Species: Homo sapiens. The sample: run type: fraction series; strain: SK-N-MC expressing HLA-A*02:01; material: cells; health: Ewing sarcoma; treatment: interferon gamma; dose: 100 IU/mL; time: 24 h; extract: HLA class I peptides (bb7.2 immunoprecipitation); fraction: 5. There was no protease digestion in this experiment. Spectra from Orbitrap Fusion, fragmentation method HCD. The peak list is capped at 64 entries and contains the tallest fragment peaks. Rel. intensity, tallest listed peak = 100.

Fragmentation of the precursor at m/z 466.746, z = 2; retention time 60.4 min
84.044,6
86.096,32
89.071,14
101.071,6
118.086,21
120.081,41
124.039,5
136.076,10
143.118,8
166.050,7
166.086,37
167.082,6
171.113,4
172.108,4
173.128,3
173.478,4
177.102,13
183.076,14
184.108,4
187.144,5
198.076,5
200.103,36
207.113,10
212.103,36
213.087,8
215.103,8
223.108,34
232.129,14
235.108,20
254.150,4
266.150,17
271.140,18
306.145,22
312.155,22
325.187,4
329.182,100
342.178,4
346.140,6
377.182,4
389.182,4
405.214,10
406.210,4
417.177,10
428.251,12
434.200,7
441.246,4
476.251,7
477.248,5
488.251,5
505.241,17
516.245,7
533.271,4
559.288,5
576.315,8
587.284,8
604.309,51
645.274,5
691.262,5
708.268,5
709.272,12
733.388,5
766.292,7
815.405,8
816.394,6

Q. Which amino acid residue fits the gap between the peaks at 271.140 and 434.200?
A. A gap of 163.060 fits tyrosine (Y), residue mass 163.063.

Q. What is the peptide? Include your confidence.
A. AQAYAVPNV (very strong, 99%)

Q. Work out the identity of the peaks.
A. 329.182 y3, 604.309 b6, 212.103 int. PN, 200.103 b2, 306.145 int. AYA, 312.155 y3-NH3, 118.086 y1, 235.108 int. AY, 271.140 b3, 505.241 b5, 232.129 y2, 183.076 b2-NH3, 428.251 y4, 207.113 int. AY-CO, 136.076 imm. Y, 417.177 b4-NH3, 405.214 int. AYAV, 143.118 int. AV-CO, 576.315 a6, 215.103 y2-NH3, 587.284 b6-NH3, 815.405 b8, 434.200 b4, 101.071 imm. Q, 84.044 imm. Q-NH3, 733.388 y7, 477.248 a5, 184.108 int. PN-CO, 171.113 int. AV, 172.108 a2, 406.210 a4

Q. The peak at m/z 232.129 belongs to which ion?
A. That peak, m/z 232.129, is y2: the last 2 residues (NV), charge 1+.

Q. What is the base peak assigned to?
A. Ion: y3. m/z: 329.182. Corresponds to the last 3 residues (PNV), charge 1+.

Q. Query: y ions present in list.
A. y1, y2, y3, y4 and y7.